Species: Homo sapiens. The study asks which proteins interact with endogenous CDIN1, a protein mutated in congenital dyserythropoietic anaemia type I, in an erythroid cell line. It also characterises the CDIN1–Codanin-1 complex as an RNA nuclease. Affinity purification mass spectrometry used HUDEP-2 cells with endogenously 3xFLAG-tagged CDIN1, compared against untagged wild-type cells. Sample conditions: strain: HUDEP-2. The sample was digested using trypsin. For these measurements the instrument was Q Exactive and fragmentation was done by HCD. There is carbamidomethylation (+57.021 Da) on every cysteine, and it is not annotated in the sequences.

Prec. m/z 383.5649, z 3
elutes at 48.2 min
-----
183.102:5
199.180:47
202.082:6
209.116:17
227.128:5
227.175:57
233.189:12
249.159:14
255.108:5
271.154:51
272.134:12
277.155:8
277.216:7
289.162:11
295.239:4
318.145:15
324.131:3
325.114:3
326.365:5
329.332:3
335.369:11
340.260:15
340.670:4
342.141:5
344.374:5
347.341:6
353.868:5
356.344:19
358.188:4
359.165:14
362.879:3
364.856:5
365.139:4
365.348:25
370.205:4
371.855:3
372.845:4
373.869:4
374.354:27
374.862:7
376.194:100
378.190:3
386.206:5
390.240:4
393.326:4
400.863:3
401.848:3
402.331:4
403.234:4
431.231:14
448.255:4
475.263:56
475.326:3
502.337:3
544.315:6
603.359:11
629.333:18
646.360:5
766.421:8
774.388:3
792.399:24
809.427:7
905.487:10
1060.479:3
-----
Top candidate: RLIYKVSNR (fairly confident, 90%)
Calculated mass: 1147.6826 Da
Backbone bonds with an ion: 5 of 8
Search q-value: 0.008
Protein's organism: Homo sapiens
Neutral mass: 1147.673 Da
Annotated peaks:
-----
183.102:5 none
199.180:47 none
202.082:6 none
209.116:17 none
227.128:5 none
227.175:57 none
233.189:12 none
249.159:14 none
255.108:5 none
271.154:51 none
272.134:12 y2-NH3
277.155:8 none
277.216:7 none
289.162:11 y2
295.239:4 none
318.145:15 none
324.131:3 none
325.114:3 none
326.365:5 none
329.332:3 none
335.369:11 none
340.260:15 none
340.670:4 none
342.141:5 none
344.374:5 none
347.341:6 none
353.868:5 none
356.344:19 none
358.188:4 none
359.165:14 y3-NH3
362.879:3 none
364.856:5 none
365.139:4 none
365.348:25 none
370.205:4 none
371.855:3 none
372.845:4 none
373.869:4 none
374.354:27 none
374.862:7 none
376.194:100 y3
378.190:3 none
386.206:5 none
390.240:4 int. LIY
393.326:4 none
400.863:3 none
401.848:3 none
402.331:4 none
403.234:4 none
431.231:14 none
448.255:4 none
475.263:56 y4
475.326:3 none
502.337:3 none
544.315:6 none
603.359:11 y5
629.333:18 none
646.360:5 none
766.421:8 y6
774.388:3 none
792.399:24 none
809.427:7 none
905.487:10 none
1060.479:3 none
-----